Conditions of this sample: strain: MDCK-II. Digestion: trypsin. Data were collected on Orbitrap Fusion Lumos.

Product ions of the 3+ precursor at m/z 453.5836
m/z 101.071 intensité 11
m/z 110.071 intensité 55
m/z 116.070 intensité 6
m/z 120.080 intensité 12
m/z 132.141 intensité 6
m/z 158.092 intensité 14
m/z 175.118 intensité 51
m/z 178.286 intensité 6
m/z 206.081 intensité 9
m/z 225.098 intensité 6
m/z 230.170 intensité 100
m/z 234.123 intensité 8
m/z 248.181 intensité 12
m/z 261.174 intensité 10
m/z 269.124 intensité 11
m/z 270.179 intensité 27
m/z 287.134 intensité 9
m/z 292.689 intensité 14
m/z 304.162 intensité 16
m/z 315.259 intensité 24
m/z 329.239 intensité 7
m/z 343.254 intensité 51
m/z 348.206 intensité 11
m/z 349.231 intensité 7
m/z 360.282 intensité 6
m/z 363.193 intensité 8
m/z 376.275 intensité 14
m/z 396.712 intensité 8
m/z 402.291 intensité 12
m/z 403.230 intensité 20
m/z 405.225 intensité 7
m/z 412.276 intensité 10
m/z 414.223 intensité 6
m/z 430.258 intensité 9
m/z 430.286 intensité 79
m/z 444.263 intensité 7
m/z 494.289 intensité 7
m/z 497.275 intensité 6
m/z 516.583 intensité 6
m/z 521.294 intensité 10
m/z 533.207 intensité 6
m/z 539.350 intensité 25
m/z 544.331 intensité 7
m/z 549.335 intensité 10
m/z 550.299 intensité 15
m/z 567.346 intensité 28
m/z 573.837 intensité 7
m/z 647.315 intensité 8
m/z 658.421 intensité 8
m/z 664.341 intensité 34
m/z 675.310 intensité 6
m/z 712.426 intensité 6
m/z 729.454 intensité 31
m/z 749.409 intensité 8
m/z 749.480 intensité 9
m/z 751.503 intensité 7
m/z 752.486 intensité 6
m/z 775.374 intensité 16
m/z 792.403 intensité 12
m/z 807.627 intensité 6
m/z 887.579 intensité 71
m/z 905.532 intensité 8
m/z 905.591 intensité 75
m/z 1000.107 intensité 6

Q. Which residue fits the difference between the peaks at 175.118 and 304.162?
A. The difference is 129.044, which corresponds to glutamate (E), residue mass 129.043.

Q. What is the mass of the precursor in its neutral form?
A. Evaluating 3 × (m/z − 1.00728) gives 1357.729 Da.

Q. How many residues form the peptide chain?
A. 9 residues in total.

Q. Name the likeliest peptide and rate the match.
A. [+229.1629]-ISHQNFVER
P(correct): 99%
Runners-up: n/a

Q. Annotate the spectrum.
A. intact tag = 230.170; b(2) = 430.286; H immonium = 110.071; b(1) = 343.254; y(1) = 175.118; y(5) = 664.341; b(3) = 567.346; a(3) = 539.350; a(1) = 315.259; y(3) = 403.230; y(2) = 304.162; y(6)-NH3 = 775.374; y(4) = 550.299; y(1)-NH3 = 158.092; y(6) = 792.403; a(2) = 402.291; F immonium = 120.080; b(4)²⁺ = 348.206; Q immonium = 101.071; b(3)-H2O = 549.335; b(2)-H2O = 412.276; y(2)-NH3 = 287.134; b(5)-NH3²⁺ = 396.712; y(5)-NH3 = 647.315; b(5)²⁺ = 405.225; SH internal = 225.098

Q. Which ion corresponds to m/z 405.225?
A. The peak at m/z 405.225 comes from b(5)²⁺, that is, the first 5 residues (ISHQN), charge 2+.

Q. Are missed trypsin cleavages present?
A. No, none.

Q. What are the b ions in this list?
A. b1, b2, b3, b4 and b5.

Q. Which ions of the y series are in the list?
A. y1, y2, y3, y4, y5 and y6.